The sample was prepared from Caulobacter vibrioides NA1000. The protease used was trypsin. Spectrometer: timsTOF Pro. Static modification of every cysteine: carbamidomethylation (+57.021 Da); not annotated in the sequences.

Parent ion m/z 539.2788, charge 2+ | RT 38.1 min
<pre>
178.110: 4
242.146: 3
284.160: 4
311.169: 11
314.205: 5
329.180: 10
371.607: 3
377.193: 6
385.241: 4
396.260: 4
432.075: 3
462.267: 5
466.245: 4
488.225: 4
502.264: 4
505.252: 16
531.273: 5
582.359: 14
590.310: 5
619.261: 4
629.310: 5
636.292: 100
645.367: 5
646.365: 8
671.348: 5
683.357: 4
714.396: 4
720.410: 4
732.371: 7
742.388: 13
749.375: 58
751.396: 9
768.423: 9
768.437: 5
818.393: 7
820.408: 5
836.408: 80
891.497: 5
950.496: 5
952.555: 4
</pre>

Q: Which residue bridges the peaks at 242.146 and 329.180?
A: The distance between the peaks is 87.034, which fits the residue mass of serine (S), 87.032.

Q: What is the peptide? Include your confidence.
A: GALSLMQMAR - 99%

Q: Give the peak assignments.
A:
b3	242.146
b4-18	311.169
int LSL	314.205
b4	329.180
y3	377.193
int ALSL	385.241
y8-18^2	466.245
y4-17	488.225
y4	505.252
y5-17	619.261
y5	636.292
y6	749.375
y7-18	818.393
y7	836.408

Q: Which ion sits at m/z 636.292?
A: The ion observed at m/z 636.292 is y5. It represents the last 5 residues (MQMAR), charge 1+.

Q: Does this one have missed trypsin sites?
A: The peptide contains none.

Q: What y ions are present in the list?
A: y3, y4, y5, y6 and y7.

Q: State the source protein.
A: Acetyl-coenzyme A carboxylase carboxyl transferase subunit beta (accD, B8H660), residues 191 to 200.